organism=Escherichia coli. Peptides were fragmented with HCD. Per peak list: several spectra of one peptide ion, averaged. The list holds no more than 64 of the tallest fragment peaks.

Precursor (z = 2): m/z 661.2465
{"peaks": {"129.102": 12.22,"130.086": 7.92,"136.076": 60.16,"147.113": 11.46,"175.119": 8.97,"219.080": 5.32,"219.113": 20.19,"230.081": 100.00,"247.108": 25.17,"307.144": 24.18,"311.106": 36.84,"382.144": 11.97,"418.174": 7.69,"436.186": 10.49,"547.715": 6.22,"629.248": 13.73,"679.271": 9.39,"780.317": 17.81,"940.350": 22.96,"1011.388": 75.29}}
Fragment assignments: y1-H2O 129.102, y1-NH3 130.086, imm. Y 136.076, y1 147.113, internal M(+15.99)A 219.080, b2-CH4SO 247.108, y2 307.144, b2 311.106, b3 382.144, y3-H2O 418.174, y3 436.186, precursor-CH4SO++ 629.248, y5 679.271, y6 780.317, y7 940.350, y8 1011.388
Candidates, best first:
#1 YM(+15.99)AC(+57.02)TNEEC(+57.02)K (prob. 0.99)
Mods: oxidation on M2, carbamidomethylation on C4 and carbamidomethylation on C9
Calculated monoisotopic mass: 1320.4785 Da
Intensity explained: 72%
Cleavages seen: 7 of 9
From protein: DNA topoisomerase 1 (topA, P06612)
Order taken from the database: Y1-M2, N6-E7